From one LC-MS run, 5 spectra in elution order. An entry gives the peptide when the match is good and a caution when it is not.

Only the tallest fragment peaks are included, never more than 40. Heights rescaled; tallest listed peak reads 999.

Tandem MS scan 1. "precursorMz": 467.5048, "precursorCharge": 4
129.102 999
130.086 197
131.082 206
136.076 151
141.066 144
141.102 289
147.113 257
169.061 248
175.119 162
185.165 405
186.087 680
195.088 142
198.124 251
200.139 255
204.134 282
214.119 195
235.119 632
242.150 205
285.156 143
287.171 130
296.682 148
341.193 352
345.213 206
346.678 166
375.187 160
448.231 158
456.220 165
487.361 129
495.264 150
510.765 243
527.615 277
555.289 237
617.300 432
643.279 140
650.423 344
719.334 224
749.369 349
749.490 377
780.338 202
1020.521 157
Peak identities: 147.113: y1 +K | 204.134: y2 +G | 341.193: y3 +H | 456.220: y4 +D | 555.289: y5 +V | 346.678: y6++ +H | 749.369: y7 +G | 375.187: y7++ | 1020.521: y10 +GTI | 510.765: y10++ | 495.264: y14+++ | 527.615: y15+++ +P | 287.171: b2 +TK[Carbamidomethyl] | 129.102: y1-H2O | 130.086: y1-NH3 | 285.156: int(NIG) | 448.231: int(PHVN)
Leading candidate: TK[Carbamidomethyl]PHVNIGTIGHVDHGK
Confidence: 40%
Other contenders: [Carbamidomethyl]-TKPHVNIGTIGHVDHGK 20%; TKPH[Carbamidomethyl]VNIGTIGHVDHGK 10%
The site of the modification is ambiguous.

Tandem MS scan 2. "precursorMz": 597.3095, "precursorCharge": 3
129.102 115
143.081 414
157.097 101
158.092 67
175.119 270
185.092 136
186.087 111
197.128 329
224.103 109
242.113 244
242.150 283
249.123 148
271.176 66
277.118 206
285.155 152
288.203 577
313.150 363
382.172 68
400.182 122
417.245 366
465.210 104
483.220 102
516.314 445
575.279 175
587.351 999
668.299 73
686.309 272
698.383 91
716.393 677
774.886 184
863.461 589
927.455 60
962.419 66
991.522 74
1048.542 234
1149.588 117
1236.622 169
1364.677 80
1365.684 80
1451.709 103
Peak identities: nothing assigned
Leading candidate: no confident match

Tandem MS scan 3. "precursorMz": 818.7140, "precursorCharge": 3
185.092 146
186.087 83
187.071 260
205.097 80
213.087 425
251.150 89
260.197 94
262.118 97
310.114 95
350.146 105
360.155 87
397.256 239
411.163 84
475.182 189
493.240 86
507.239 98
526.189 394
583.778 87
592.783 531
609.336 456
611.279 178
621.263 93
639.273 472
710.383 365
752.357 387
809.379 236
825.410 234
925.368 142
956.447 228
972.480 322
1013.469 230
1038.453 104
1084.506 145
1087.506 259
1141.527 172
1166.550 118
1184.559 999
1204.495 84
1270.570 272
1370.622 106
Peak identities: 260.197: y2 +IK | 397.256: y3 +H | 609.336: y5 +PD | 710.383: y6 +T | 825.410: y7 +D | 972.480: y8 +F | 1087.506: y9 +D | 1184.559: y10 +P | 592.783: y10++ | 1370.622: y12 +GE | 1166.550: y10-H2O | 583.778: y10-H2O++ | 185.092: int(PD-CO) | 186.087: int(GAG) | 187.071: int(EG) | 205.097: int(GF) | 213.087: int(PD) | 251.150: int(HI) | 262.118: int(GFG) | 350.146: int(PDH) | 360.155: int(PDF) | 475.182: int(PDFD)
Leading candidate: SEGIDIIGFGAGEPDFDTPDHIK, carrying an aluminium ion in place of three protons (+23.958 Da) at an undetermined site
Confidence: 90%
Other contenders: none found
Taxon: Acetivibrio thermocellus

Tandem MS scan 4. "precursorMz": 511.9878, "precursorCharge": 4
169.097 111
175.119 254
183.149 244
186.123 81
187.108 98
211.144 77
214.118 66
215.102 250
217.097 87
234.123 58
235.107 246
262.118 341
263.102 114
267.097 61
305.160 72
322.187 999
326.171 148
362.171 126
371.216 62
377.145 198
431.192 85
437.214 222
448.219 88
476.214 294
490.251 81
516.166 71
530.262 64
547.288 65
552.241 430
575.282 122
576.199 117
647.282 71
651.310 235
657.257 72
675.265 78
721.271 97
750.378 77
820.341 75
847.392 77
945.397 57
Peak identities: 175.119: y1 +R | 322.187: y2 +F | 437.214: y3 +D | 576.199: y4 +D[Cation:Al] | 675.265: y5 +V | 945.397: y8 +GNV | 215.102: b2 +VD | 362.171: b3 +F | 476.214: b4 +N | 575.282: b5 +V | 305.160: y2-NH3 | 657.257: y5-H2O | 187.108: a2 | 448.219: a4 | 547.288: a5 | 183.149: int(PL-CO) | 186.123: int(NV-CO) | 211.144: int(PL) | 214.118: int(NV) | 234.123: int(FN-CO) | 235.107: int(DF-CO) | 262.118: int(FN) | 263.102: int(DF) | 326.171: int(PLD) | 377.145: int(DFN)
Leading candidate: VDFNVPLDAEGNVVDDFR with an aluminium ion in place of three protons (+23.958 Da) (unlocalised)
Confidence: 90%
Other contenders: none found
Taxon: Coprothermobacter proteolyticus

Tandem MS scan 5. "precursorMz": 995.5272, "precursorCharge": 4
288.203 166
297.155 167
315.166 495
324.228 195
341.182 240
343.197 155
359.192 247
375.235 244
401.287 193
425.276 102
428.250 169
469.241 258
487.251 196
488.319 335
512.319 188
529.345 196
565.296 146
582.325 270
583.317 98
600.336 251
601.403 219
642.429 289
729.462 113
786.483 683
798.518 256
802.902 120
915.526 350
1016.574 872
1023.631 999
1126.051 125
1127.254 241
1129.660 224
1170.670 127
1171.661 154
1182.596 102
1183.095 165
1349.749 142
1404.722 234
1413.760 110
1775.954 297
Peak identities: nothing assigned
Leading candidate: unidentified

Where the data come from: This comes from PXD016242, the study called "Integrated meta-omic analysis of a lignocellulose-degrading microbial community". Sample conditions: organism: SEM1b microbial consortium (Ruminiclostridium thermocellum, Coprothermobacter proteolyticus, Methanothermobacter thermautotrophicus and others); material: cells from culture; medium: spruce cellulose medium; time: 23 h. Digestion was done with trypsin. Acquired on Q Exactive with HCD.